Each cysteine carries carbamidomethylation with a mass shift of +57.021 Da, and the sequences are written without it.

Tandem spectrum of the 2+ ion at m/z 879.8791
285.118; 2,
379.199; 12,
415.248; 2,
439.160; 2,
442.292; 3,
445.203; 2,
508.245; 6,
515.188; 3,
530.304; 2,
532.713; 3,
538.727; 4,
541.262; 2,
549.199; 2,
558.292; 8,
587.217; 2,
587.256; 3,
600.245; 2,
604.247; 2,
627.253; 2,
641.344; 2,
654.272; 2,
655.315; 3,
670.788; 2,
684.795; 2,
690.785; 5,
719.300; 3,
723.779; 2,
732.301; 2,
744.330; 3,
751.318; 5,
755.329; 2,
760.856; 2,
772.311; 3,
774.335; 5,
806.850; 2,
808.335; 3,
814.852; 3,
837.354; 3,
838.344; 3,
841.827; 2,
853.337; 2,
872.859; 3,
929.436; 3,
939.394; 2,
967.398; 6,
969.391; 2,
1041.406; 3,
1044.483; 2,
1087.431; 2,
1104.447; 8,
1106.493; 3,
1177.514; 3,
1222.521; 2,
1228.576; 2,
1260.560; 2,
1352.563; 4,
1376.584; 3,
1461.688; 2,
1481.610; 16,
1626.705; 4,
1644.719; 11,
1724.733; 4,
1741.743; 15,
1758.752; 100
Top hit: NPGNQAAYEHFETMK with a sodium ion in place of a proton (+21.982 Da); the site is not settled (fairly high, 90%)
Assigned peaks: y(3) (379.199), y(4) (508.245), y(5) (655.315), b(12)²⁺ (690.785), b(13)-H2O²⁺ (732.301), y(13)²⁺ (774.335), a(9) (939.394), b(9) (967.398), b(10)-NH3 (1087.431), b(10) (1104.447), y(9) (1177.514), y(11) (1376.584), b(13) (1481.610), y(14)-H2O (1626.705), y(14) (1644.719), p (1758.752)

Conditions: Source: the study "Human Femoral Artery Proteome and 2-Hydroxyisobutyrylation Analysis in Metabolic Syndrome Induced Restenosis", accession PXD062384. The sample was taken from Homo sapiens. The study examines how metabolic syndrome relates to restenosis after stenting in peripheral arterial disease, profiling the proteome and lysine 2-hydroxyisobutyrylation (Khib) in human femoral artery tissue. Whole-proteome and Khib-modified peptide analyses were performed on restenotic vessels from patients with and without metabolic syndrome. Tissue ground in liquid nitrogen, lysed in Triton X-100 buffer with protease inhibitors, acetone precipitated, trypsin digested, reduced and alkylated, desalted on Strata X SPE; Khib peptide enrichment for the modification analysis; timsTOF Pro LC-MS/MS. Digestion of the proteins employed trypsin. The mass spectrometer used for acquisition was timsTOF Pro. Fragment peaks have been charge-reduced to 1+ wherever their charge could be determined.